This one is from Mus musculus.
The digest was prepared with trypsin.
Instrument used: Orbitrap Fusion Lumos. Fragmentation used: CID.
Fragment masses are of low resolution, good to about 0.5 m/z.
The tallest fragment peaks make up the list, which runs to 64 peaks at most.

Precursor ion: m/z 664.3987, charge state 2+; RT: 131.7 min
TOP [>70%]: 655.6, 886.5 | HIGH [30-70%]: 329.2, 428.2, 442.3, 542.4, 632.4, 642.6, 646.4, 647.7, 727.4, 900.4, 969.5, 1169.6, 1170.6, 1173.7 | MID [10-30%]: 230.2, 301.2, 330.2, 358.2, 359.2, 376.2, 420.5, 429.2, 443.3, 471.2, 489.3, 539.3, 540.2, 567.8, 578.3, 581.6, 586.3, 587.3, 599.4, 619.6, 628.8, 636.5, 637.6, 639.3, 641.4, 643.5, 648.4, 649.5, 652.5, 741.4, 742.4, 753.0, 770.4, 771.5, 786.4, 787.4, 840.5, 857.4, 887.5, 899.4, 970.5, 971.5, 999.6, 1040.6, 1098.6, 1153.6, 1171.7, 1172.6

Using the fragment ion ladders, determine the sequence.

Precursor m/z 664.3987, charge 2+, neutral mass 1326.783 Da.

Here is the y series, read from the C-terminus and starting from water plus a proton (19.018):
y 359.2: +340.2 = a gap, left open
y 786.4: +427.2 = a gap, left open
y 857.4: +71.0 = A
y 970.5: +113.1 = L/I
MH+ minus the last y ion: 357.3 = a gap that could be Q, or A + G, after taking off the terminal +229.16

The b series goes from the N-terminus, and its starting value is a proton (1.007):
b 358.2: +357.2 = a gap that could be Q, or A + G, after taking off the terminal +229.16
b 471.2: +113.0 = L/I
b 542.4: +71.2 = A
b 599.4: +57.0 = G
b 727.4: +128.0 = Q
b 840.5: +113.1 = L/I
b 969.5: +129.0 = E
b 1040.6: +71.1 = A
b 1153.6: +113.0 = L/I
The last b ion falls 156.2 short of MH+ minus water, which corresponds to R

Together the steps give [357.2]LAGQLEALR, with each open stretch written as its mass. L = Leu or Ile.

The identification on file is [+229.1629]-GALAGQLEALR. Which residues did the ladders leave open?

357.2 = [+229.1629]-GA (calculated 357.222)
Its calculated mass is 1326.782 Da, and the precursor gives 1326.783.

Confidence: 0.99
Assigned peaks:
ion	m/z
y5++	301.2
b2	358.2
y3	359.2
b3	471.2
b4	542.4
b5	599.4
precursor-H2O++	655.6
b6	727.4
y7	786.4
y7 iso1	787.4
b7	840.5
y8	857.4
b8	969.5
y9	970.5
y9 iso1	971.5
b9	1040.6
b10	1153.6